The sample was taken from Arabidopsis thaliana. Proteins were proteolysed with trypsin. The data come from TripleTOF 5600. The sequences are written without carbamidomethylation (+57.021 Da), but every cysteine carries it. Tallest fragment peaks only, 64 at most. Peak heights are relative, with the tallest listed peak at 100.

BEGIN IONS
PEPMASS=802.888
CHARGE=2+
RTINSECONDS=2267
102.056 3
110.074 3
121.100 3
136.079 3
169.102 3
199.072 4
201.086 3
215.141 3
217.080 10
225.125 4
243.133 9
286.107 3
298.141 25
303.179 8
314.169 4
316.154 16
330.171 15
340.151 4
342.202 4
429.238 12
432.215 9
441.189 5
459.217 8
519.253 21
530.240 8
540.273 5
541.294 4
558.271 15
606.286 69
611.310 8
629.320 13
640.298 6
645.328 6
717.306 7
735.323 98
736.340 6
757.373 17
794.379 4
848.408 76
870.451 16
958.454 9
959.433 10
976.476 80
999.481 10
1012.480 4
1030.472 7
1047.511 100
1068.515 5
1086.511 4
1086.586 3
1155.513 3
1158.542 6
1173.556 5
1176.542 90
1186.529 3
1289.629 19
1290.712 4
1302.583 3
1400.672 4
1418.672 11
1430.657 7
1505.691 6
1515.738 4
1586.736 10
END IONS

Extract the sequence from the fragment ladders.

The precursor sits at m/z 802.888 with charge 2+, so the neutral mass is 1603.761 Da.

y ions read from the C-terminal end; the starting point is water plus a proton (19.018):
y2 303.179: +284.161 = a gap that fits Q + R (order open)
y3 432.215: +129.036 = E
y4 519.253: +87.038 = S
y5 606.286: +87.033 = S
y6 735.323: +129.037 = E
y7 848.408: +113.085 = L/I
y8 976.476: +128.068 = Q
y9 1047.511: +71.035 = A
y10 1176.542: +129.031 = E
y11 1289.629: +113.087 = L/I
y12 1418.672: +129.043 = E
y13 1505.691: +87.019 = S
MH+ exceeds the last y ion by 99.08, corresponding to V

b ions: N-terminus first, starting mass one proton (1.007):
b 316.154: +315.147 = a gap of unknown composition
b 429.238: +113.084 = L/I
b 558.271: +129.033 = E
b 629.320: +71.049 = A
b 757.373: +128.053 = Q
b 870.451: +113.078 = L/I
b 999.481: +129.030 = E
b 1086.511: +87.030 = S
b 1173.556: +87.045 = S
b 1302.583: +129.027 = E
b 1430.657: +128.074 = Q
Difference between MH+ less water and the last b ion: 156.10 = R

The spectrum matches VSELEAQLESSEQR, whose calculated mass is 1603.769 Da. The steps do not tell L from I, so the letters chosen there are not shown by the ladders.

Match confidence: 99%
Peak identities: 303.179 -> y_2, 432.215 -> y_3, 519.253 -> y_4, 606.286 -> y_5, 735.323 -> y_6, 848.408 -> y_7, 976.476 -> y_8, 1047.511 -> y_9, 1176.542 -> y_10, 1289.629 -> y_11, 645.328 -> y_11^2+, 1418.672 -> y_12, 1505.691 -> y_13, 316.154 -> b_3, 429.238 -> b_4, 558.271 -> b_5, 629.320 -> b_6, 757.373 -> b_7, 870.451 -> b_8, 999.481 -> b_9, 1086.511 -> b_10, 1173.556 -> b_11, 1302.583 -> b_12, 1430.657 -> b_13, 717.306 -> y_6-18, 958.454 -> y_8-18, 959.433 -> y_8-17, 1030.472 -> y_9-17, 1158.542 -> y_10-18, 1400.672 -> y_12-18, 298.141 -> b_3-18, 540.273 -> b_5-18, 611.310 -> b_6-18, 1068.515 -> b_10-18, 794.379 -> precursor-17^2+, 199.072 -> int(SE-18), 201.086 -> int(EA), 217.080 -> int(SE), 243.133 -> int(EL), 314.169 -> int(LEA), 102.056 -> imm. E